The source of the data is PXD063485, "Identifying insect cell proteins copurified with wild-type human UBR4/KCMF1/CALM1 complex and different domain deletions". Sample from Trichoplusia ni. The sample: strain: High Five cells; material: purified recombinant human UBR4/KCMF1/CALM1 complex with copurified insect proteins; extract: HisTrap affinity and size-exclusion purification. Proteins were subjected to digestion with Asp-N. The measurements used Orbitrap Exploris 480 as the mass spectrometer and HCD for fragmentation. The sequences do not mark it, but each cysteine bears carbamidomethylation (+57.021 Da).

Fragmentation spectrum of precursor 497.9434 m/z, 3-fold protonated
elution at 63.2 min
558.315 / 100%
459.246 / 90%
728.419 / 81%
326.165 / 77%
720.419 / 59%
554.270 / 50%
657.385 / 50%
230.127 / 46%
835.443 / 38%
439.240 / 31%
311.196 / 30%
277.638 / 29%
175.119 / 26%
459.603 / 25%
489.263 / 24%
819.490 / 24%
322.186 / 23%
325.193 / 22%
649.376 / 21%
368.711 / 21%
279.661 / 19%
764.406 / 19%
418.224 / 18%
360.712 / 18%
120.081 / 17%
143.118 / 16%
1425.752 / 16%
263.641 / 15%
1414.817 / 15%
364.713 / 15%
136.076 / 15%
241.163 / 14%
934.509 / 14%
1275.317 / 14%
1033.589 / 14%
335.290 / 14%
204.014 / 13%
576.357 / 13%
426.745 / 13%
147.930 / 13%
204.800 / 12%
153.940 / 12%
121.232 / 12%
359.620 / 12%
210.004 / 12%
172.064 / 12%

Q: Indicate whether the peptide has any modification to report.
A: No, none to report.

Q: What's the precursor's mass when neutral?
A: It is 1490.808 Da, since (m/z − 1.00728) × 3 gives that value.

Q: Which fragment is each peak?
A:
mz,ion
175.12,y1 +R
322.19,y2 +F
459.25,y3 +H
230.13,y3++
558.32,y4 +V
279.66,y4++
657.39,y5 +V
728.42,y6 +A
364.71,y6++
459.60,y13+++
554.27,b6
277.64,b6++
326.17,b7++ +P
764.41,b8 +L
835.44,b9 +A
418.22,b9++
934.51,b10 +V
1033.59,b11 +V
439.24,internal PGRGA
120.08,Imm-F

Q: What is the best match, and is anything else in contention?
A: DPGRGAPLAVVHFR
Match probability: 99%